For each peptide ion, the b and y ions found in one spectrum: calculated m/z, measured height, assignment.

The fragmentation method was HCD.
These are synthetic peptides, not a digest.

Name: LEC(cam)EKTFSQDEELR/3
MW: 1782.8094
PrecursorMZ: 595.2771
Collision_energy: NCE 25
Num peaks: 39
175.119 3 y1+
243.134 40 b2+
273.648 1 y4++
288.203 8 y2+
330.655 1 b5++
331.161 1 y5++
381.179 1 b6++
395.190 3 y6++
403.165 5 b3+
417.246 4 y3+
438.707 3 y7++
454.713 1 b7++
498.229 1 b8++
512.241 1 y8++
532.207 1 b4+
546.288 9 y4+
562.258 1 b9++
562.765 1 y9++
619.772 2 b10++
626.812 8 y10++
660.302 1 b5+
661.315 18 y5+
684.293 1 b11++
691.333 10 y11++
748.814 1 b12++
761.350 2 b6+
771.349 100 y12++
789.374 5 y6+
835.870 24 y13++
876.406 7 y7+
908.418 2 b7+
995.450 1 b8+
1023.474 3 y8+
1123.509 1 b9+
1124.522 4 y9+
1238.536 1 b10+
1252.617 1 y10+
1367.578 1 b11+
1496.621 1 b12+

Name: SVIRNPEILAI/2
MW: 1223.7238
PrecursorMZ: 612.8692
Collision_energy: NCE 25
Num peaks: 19
132.102 11 y1+
187.108 5 b2+
203.139 39 y2+
300.192 1 b3+
316.223 9 y3+
398.719 22 b7++
429.307 1 y4+
455.261 54 b8++
456.293 3 b4+
511.803 40 b9++
547.322 17 b10++
570.336 4 b5+
655.403 1 y6+
796.431 45 b7+
909.515 100 b8+
925.547 2 y8+
1022.599 60 b9+
1038.631 3 y9+
1093.636 18 b10+

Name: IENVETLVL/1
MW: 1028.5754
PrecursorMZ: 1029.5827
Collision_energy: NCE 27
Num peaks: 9
231.170 4 y2+
243.134 5 b2+
357.177 39 b3+
456.245 41 b4+
574.345 6 y5+
585.288 30 b5+
686.336 83 b6+
799.420 100 b7+
898.488 76 b8+

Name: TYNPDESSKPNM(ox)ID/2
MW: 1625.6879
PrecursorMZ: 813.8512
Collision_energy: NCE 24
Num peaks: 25
247.129 6 y2+
265.118 62 b2+
379.161 48 b3+
394.164 3 y3+
476.214 1 b4+
591.241 2 b5+
605.260 25 y5+
624.774 50 y11++
681.796 86 y12++
690.790 11 b12++
720.284 8 b6+
733.355 14 y6+
747.332 15 b13++
763.327 2 y13++
807.316 3 b7+
820.387 11 y7+
894.348 3 b8+
907.419 19 y8+
1022.443 6 b9+
1036.462 9 y9+
1151.489 7 y10+
1233.538 1 b11+
1248.541 100 y11+
1362.584 19 y12+
1380.574 2 b12+

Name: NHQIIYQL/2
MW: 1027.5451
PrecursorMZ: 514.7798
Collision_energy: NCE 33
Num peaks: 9
132.102 26 y1+
252.109 45 b2+
260.160 10 y2+
303.672 3 b5++
380.168 57 b3+
493.252 100 b4+
606.336 84 b5+
769.399 18 b6+
897.458 11 b7+